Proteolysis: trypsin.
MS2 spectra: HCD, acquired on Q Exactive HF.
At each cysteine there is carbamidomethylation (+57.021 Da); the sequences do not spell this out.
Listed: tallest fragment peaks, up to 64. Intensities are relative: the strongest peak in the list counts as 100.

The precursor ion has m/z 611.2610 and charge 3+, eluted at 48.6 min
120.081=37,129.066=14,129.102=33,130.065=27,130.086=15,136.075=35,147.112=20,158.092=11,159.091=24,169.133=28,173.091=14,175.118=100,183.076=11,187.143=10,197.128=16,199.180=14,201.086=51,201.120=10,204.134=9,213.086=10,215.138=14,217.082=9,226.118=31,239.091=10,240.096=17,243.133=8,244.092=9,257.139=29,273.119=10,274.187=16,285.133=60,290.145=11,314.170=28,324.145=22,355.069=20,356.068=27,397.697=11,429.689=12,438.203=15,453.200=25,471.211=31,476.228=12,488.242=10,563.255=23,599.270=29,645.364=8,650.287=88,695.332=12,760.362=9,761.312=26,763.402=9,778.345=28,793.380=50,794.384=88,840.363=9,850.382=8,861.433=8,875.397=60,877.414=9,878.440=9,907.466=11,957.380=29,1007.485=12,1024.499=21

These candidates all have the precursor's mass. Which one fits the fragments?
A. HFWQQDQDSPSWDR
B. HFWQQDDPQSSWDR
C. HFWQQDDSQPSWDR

Choice B (HFWQQDDPQSSWDR). b and y ions matched to peaks: 7 for A, 12 for B and 10 for C.

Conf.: 99%
Peaks accounted for:
120.08: immonium F
158.09: y(1)-NH3
159.09: immonium W
175.12: y(1)
213.09: internal DP
226.12: internal PQ
244.09: internal QD
257.14: a(2)
273.12: y(2)-NH3
285.13: b(2)
290.15: y(2)
429.69: y(7)-NH3^2
438.20: y(7)^2
453.20: b(3)-H2O
471.21: b(3)
476.23: y(3)
563.26: y(4)
599.27: b(4)
650.29: y(5)
761.31: y(6)-NH3
778.35: y(6)
875.40: y(7)
957.38: b(7)